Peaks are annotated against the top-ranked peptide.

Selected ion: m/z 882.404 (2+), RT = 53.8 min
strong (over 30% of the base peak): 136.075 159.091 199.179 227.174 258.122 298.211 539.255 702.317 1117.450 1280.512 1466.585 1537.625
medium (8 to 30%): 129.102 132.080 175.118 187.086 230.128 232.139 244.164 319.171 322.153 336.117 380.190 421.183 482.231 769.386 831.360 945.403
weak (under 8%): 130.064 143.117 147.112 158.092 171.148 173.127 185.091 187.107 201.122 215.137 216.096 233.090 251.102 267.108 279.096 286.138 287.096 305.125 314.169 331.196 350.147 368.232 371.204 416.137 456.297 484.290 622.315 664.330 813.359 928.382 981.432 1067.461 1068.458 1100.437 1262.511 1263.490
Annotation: {"175.118": "y1", "232.139": "y2", "319.171": "y3", "482.231": "y4", "539.255": "y5", "702.317": "y6", "831.360": "y7", "945.403": "y8", "1117.450": "y9", "1280.512": "y10", "1466.585": "y11", "1537.625": "y12", "227.174": "b2", "298.211": "b3", "484.290": "b4", "158.092": "y1-17", "928.382": "y8-17", "1262.511": "y10-18", "1263.490": "y10-17", "199.179": "a2", "456.297": "a4", "230.128": "int(AW-28)", "233.090": "int(YS-18)", "251.102": "int(YS)", "258.122": "int(AW)", "287.096": "int(D[Carbamidomethyl]N)", "322.153": "int(WY-28)", "336.117": "int(YD[Carbamidomethyl])", "350.147": "int(WY)", "371.204": "int(IAW)", "416.137": "int(D[Carbamidomethyl]NE)", "421.183": "int(AWY)", "136.075": "imm Y", "159.091": "imm W"}
Assignment: LIAWYD[Carbamidomethyl]NEYGYSGR
Match probability: 90%
Next best: none
Mods: carbamidomethylation on D6
Chemical formula: C81H110N20O25
Calculated monoisotopic mass: 1762.7951 Da
Protein: Glyceraldehyde-3-phosphate dehydrogenase (GapC1, Q9M7R4)
Protein positions: 349-362
Organism: Phaeodactylum tricornutum
Measured neutral mass: 1762.793 Da
Residues the ladder does not order: none

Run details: Sampled organism(s): Phaeodactylum tricornutum. The sample: material: cells. Enzyme: trypsin. Analysis was carried out on Q Exactive Plus.